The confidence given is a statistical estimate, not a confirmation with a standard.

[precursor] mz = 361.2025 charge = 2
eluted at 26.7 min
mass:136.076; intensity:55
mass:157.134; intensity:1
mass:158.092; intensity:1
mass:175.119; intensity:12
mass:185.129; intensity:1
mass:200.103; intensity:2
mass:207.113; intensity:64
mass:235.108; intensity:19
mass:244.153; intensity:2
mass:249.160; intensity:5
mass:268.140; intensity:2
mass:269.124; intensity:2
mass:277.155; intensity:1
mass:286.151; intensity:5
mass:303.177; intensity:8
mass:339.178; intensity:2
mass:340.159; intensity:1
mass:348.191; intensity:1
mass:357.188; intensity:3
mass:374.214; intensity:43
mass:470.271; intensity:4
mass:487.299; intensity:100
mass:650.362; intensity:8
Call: AYLAQR - 95%
Modifications: none; Elemental formula: C32H52N10O9; Calculated mass: 720.3919 Da; Precursor mass error: -2.0 ppm; Explained intensity: 98%; Backbone bonds with an ion: 5 of 5; Neutral mass: 720.390 Da; Residues the ladder does not order: none
Assigned peaks: {"175.12": "y1", "303.18": "y2", "374.21": "y3", "487.30": "y4", "244.15": "y4++", "650.36": "y5", "235.11": "b2", "348.19": "b3", "158.09": "y1-NH3", "286.15": "y2-NH3", "357.19": "y3-NH3", "470.27": "y4-NH3", "207.11": "a2", "157.13": "internal LA-CO", "185.13": "internal LA", "200.10": "internal AQ", "249.16": "internal YL-CO", "277.16": "internal YL", "136.08": "Y immonium"}

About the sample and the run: The sample under study is from Homo sapiens. Digestion was done with trypsin. Peptide fragmentation: HCD.